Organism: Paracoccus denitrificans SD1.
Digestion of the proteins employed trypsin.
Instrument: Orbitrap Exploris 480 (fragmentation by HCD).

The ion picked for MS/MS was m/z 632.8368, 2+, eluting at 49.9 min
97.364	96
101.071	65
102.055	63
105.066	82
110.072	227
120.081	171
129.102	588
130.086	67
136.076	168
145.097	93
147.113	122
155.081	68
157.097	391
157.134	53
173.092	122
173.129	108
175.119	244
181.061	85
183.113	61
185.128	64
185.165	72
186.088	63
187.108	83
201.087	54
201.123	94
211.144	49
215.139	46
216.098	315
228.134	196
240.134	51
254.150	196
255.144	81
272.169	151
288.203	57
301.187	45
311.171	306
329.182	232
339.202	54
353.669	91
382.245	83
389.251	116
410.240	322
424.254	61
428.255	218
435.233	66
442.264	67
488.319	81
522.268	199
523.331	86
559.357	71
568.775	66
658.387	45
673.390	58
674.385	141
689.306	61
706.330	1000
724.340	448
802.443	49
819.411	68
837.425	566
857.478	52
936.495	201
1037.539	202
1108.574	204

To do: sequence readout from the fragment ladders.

The precursor ion at m/z 632.8368 carries charge 2+, so its neutral mass is 1263.659 Da.

y ions, from the C-terminus, starting at water plus a proton (19.018):
y1 175.119: +156.101 = R
y2 272.169: +97.050 = P
y3 435.233: +163.064 = Y
y4 522.268: +87.035 = S
y? 724.340: +202.072 = a gap that could be A + M, or C + V, or D + S
y? 837.425: +113.085 = L/I
y? 936.495: +99.070 = V
y? 1037.539: +101.044 = T
y? 1108.574: +71.035 = A
Last y -> MH+ (whole peptide): 156.09 = a gap that could be R, or G + V

Take a proton (1.007) as the start and read the b series from the N-terminus:
b? 157.097: +156.090 = a gap that could be R, or G + V
b? 228.134: +71.037 = A
b? 329.182: +101.048 = T
b? 428.255: +99.073 = V

Together the steps give [156.090]ATVL[202.072]SYPR, with each open stretch written as its mass. L stands for leucine or isoleucine, which have the same mass.

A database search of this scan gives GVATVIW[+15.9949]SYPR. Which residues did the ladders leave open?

- GV: calculated 156.090, observed 156.090
- W[+15.9949]: calculated 202.074, observed 202.072
The peptide's calculated mass is 1263.661 Da.

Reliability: 0.90
Annotated peaks: 129.102 [a2] | 136.076 [Y immonium] | 145.097 [AT-CO internal] | 155.081 [AT-H2O internal] | 157.097 [b2] | 173.092 [AT internal] | 173.129 [TV-CO internal] | 175.119 [y1] | 183.113 [TV-H2O internal] | 201.123 [TV internal] | 228.134 [b3] | 255.144 [y2-NH3] | 272.169 [y2] | 301.187 [a4] | 311.171 [b4-H2O] | 329.182 [b4] | 353.669 [y5-H2O++] | 410.240 [b5-H2O] | 428.255 [b5] | 435.233 [y3] | 522.268 [y4] | 706.330 [y5-H2O] | 724.340 [y5] | 819.411 [y6-H2O] | 837.425 [y6] | 936.495 [y7] | 1037.539 [y8] | 1108.574 [y9]